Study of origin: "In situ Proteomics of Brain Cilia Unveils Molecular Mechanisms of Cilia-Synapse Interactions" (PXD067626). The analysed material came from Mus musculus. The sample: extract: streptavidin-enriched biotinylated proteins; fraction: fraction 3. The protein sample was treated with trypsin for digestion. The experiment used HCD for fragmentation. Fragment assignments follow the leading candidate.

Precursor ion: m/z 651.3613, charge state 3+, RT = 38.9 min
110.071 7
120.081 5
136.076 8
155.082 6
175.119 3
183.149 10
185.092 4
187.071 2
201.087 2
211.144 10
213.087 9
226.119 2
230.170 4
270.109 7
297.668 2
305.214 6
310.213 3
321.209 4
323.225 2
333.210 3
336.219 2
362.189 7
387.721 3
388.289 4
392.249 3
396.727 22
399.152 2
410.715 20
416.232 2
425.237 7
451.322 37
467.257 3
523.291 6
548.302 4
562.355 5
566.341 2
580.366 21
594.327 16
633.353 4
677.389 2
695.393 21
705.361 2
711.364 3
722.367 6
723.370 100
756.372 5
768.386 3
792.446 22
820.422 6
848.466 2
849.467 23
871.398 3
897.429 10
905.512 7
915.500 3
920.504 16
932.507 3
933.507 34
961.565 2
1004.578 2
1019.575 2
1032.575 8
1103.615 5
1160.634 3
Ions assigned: 451.322: y1+, 580.366: y2+, 695.393: y3+, 792.446: y4+, 396.727: y4++, 849.467: y5+, 425.237: y5++, 920.504: y6+, 1019.575: y7+, 392.249: b1+, 523.291: b2+, 594.327: b3+, 723.370: b4+, 820.422: b5+, 933.507: b6+, 1032.575: b7+, 1103.615: b8+, 1160.634: b9+, 562.355: y2-H2O+, 677.389: y3-H2O+, 387.721: y4-H2O++, 416.232: y5-H2O++, 705.361: b4-H2O+, 915.500: b6-H2O+, 905.512: a6+, 1004.578: a7+, 155.082: internal GP, 183.149: internal PL-CO, 185.092: internal PD-CO, 201.087: internal AE, 211.144: internal PL, 213.087: internal PD, 226.119: internal AGP, 270.109: internal GPD, 310.213: internal PLV, 399.152: internal GPDE, 305.214: tag ion
Assignment: (+304.21)-SMAEPLVAGPDEK(+304.21) (near certain)
Mods: a TMTpro tag on the N-terminus and a TMTpro tag on K13
Molecular formula: C73[13C]14H144N16[15N]4O27S
Precursor error: +2.0 ppm
Explained intensity: 78%
Bonds covered: 12 of 12
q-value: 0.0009
Source protein: Na(+)/H(+) exchange regulatory cofactor NHE-RF3 (Pdzk1, Q9JIL4)
Taxon: Mus musculus
Precursor neutral mass: 1951.062 Da
Termini: one end was not made by the enzyme